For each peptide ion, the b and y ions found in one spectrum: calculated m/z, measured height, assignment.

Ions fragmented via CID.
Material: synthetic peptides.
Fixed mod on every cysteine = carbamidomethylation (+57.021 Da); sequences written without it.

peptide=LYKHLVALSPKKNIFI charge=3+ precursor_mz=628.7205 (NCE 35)
203.128	1	b3²⁺
277.155	5	b2
279.170	9	y2
317.700	1	y5²⁺
328.200	1	b5²⁺
377.734	5	b6²⁺
381.747	1	y6²⁺
392.254	1	y3
405.250	4	b3
413.253	5	b7²⁺
430.274	6	y7²⁺
469.795	12	b8²⁺
473.790	7	y8²⁺
506.297	2	y4
513.311	21	b9²⁺
530.332	3	y9²⁺
542.309	3	b4
561.837	2	b10²⁺
565.850	5	y10²⁺
615.384	9	y11²⁺
634.392	2	y5
655.393	6	b5
671.926	14	y12²⁺
689.932	1	b12²⁺
740.456	79	y13²⁺
746.954	8	b13²⁺
754.461	8	b6
762.487	2	y6
803.496	42	b14²⁺
804.503	100	y14²⁺
825.498	7	b7
859.540	14	y7
877.030	8	b15²⁺
886.035	19	y15²⁺
938.582	6	b8
946.572	7	y8
1025.614	6	b9
1059.656	2	y9
1122.667	1	b10
1130.693	3	y10
1229.762	2	y11
1250.762	1	b11
1342.846	1	y12
1378.857	1	b12
1479.905	1	y13
1492.900	1	b13

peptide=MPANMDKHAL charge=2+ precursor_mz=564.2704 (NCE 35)
203.139	2	y2
229.101	3	b2
300.138	6	b3
340.198	8	y3
414.181	2	b4
414.705	2	y7²⁺
450.224	11	y8²⁺
463.205	5	b8²⁺
468.293	14	y4
498.723	100	b9²⁺
498.750	100	y9²⁺
545.221	5	b5
583.320	4	y5
660.248	13	b6
714.360	4	y6
788.343	6	b7
828.403	6	y7
899.440	10	y8
925.402	1	b8
996.439	8	b9
996.493	8	y9

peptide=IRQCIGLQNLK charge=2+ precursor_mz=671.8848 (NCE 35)
260.197	20	y2
270.192	12	b2
308.195	1	y5²⁺
336.187	1	b5²⁺
364.697	3	b6²⁺
374.240	26	y3
393.248	1	y7²⁺
398.251	12	b3
421.239	7	b7²⁺
473.263	2	y8²⁺
485.269	52	b8²⁺
502.298	17	y4
537.292	6	y9²⁺
542.290	51	b9²⁺
558.282	39	b4
598.832	56	b10²⁺
615.343	41	y10²⁺
615.382	41	y5
671.366	1	b5
672.404	1	y6
728.387	29	b6
785.488	13	y7
841.471	87	b7
945.519	14	y8
969.530	100	b8
1073.577	25	y9
1083.573	79	b9
1196.657	84	b10

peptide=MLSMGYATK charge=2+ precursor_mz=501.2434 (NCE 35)
147.113	1	y1
241.634	1	y4²⁺
245.132	23	b2
248.160	1	y2
270.145	1	y5²⁺
319.198	2	y3
332.164	4	b3
379.181	1	y7²⁺
435.723	1	y8²⁺
463.204	1	b4
482.261	2	y4
520.226	1	b5
539.282	10	y5
670.323	8	y6
683.289	1	b6
754.326	1	b7
757.355	100	y7
855.374	1	b8
870.439	10	y8

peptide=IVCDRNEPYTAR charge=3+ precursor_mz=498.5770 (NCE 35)
174.106	1	y3²⁺
175.119	1	y1
213.160	6	b2
246.156	1	y2
255.637	1	y4²⁺
304.164	7	y5²⁺
322.663	1	b5²⁺
347.204	1	y3
368.685	1	y6²⁺
373.190	1	b3
379.684	1	b6²⁺
425.706	1	y7²⁺
444.206	7	b7²⁺
488.217	1	b4
492.732	1	b8²⁺
503.757	1	y8²⁺
510.267	2	y4
561.270	7	y9²⁺
574.264	1	b9²⁺
607.320	10	y5
624.788	1	b10²⁺
641.286	100	y10²⁺
644.318	1	b5
660.306	1	b11²⁺
690.820	11	y11²⁺
736.362	1	y6
758.361	1	b6
850.405	1	y7
887.404	3	b7
1147.520	1	b9

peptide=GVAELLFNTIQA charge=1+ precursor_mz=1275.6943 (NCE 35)
432.245	1	y4
470.261	1	b5
546.288	2	y5
583.345	13	b6
693.357	8	y6
730.413	33	b7
806.441	4	y7
844.456	14	b8
919.525	3	y8
945.504	49	b9
1048.567	2	y9
1058.588	100	b10
1119.604	4	y10
1186.647	57	b11

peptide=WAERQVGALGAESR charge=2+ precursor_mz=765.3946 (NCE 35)
258.124	4	b2
262.151	53	y2
352.190	1	y7²⁺
387.166	4	b3
391.194	3	y3
414.212	1	b7²⁺
430.235	1	y9²⁺
449.730	1	b8²⁺
462.231	3	y4
494.265	1	y10²⁺
506.272	1	b9²⁺
519.252	19	y5
534.783	1	b10²⁺
543.267	21	b4
570.301	1	b11²⁺
572.315	89	y11²⁺
632.336	19	y6
634.823	2	b12²⁺
636.836	7	y12²⁺
671.326	12	b5
672.355	9	y13²⁺
678.339	1	b13²⁺
703.373	12	y7
760.395	20	y8
770.394	3	b6
827.416	7	b7
859.463	31	y9
898.453	17	b8
987.522	41	y10
1011.537	25	b9
1068.558	11	b10
1139.596	15	b11
1143.623	1	y11
1268.638	100	b12
1272.666	1	y12
1355.670	11	b13

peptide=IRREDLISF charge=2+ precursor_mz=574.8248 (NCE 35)
166.086	2	y1
253.118	21	y2
270.192	2	b2
278.172	4	b4²⁺
335.685	100	b5²⁺
366.202	2	y3
392.227	18	b6²⁺
426.294	19	b3
440.232	1	y7²⁺
448.769	33	b7²⁺
479.286	5	y4
492.285	31	b8²⁺
518.283	1	y8²⁺
555.336	2	b4
670.363	23	b5
723.356	2	y6
783.447	1	b6
879.457	24	y7
896.531	4	b7
983.563	1	b8

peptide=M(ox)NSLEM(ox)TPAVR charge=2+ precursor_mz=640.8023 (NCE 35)
262.086	34	b2
272.166	1	y5²⁺
274.187	5	y2
345.224	5	y3
349.118	19	b3
410.205	2	y7²⁺
442.277	100	y4
462.202	11	b4
466.747	3	y8²⁺
510.263	7	y9²⁺
543.325	44	y5
567.285	2	y10²⁺
591.244	34	b5
690.360	56	y6
738.280	11	b6
819.403	91	y7
839.327	20	b7
932.487	55	y8
936.380	1	b8
1007.417	3	b9
1019.519	46	y9
1106.486	20	b10
1133.562	4	y10

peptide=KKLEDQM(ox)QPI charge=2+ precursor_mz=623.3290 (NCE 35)
229.155	48	y2
257.197	3	b2
357.213	3	y3
370.281	4	b3
445.226	2	b7²⁺
499.324	11	b4
504.249	3	y4
509.255	13	b8²⁺
557.782	17	b9²⁺
559.282	5	y9²⁺
614.351	100	b5
632.307	3	y5
742.409	7	b6
747.334	4	y6
876.377	3	y7
889.445	15	b7
989.461	8	y8
1017.503	97	b8
1114.556	1	b9
1117.556	7	y9